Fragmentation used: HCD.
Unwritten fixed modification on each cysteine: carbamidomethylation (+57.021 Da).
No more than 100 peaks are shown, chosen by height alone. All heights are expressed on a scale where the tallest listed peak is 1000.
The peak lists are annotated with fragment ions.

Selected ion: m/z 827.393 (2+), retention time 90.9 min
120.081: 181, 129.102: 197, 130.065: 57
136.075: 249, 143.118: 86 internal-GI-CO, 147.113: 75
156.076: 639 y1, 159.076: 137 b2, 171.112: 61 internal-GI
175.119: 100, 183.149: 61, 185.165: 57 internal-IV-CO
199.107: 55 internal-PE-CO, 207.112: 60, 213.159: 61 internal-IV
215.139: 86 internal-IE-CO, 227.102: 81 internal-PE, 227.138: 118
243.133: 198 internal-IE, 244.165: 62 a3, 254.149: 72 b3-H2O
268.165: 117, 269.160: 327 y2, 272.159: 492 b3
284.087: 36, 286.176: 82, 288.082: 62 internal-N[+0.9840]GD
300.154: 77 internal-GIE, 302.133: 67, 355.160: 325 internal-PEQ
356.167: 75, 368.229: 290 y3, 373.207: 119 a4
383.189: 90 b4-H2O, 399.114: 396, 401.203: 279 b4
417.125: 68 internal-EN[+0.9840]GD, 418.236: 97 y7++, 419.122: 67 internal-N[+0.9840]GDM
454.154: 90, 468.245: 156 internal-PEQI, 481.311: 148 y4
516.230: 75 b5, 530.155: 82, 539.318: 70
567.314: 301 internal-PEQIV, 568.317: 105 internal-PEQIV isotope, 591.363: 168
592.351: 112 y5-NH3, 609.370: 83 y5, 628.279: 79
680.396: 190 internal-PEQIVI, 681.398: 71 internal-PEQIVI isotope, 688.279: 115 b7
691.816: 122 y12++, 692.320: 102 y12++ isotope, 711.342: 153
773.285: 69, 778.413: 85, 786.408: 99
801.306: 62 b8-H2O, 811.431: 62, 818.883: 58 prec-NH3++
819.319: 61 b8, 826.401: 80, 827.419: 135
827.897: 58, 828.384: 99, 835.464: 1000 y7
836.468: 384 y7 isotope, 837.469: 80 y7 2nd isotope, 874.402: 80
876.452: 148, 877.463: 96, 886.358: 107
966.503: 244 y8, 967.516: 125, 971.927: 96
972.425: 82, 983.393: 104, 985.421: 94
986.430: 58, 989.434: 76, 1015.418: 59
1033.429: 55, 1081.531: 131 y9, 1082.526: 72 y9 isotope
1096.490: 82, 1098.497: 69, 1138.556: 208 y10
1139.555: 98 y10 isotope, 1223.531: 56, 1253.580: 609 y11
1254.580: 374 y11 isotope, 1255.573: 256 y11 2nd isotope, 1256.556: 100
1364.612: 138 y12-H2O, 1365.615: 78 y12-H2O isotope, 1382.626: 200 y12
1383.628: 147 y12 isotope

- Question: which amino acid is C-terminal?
  H (histidine).

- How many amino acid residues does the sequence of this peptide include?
  15 residues.

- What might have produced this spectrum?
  {"TGIEN[+0.9840]GDMPEQIVIH": "99%"}

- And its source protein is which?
  Cohesin subunit SA-2 (STAG2, Q8N3U4), residues 718 to 732.

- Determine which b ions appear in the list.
  b2, b3, b4, b5, b7 and b8.

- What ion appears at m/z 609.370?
  m/z: 609.370 | Ion: y5 | Description: the last 5 residues (QIVIH), charge 1+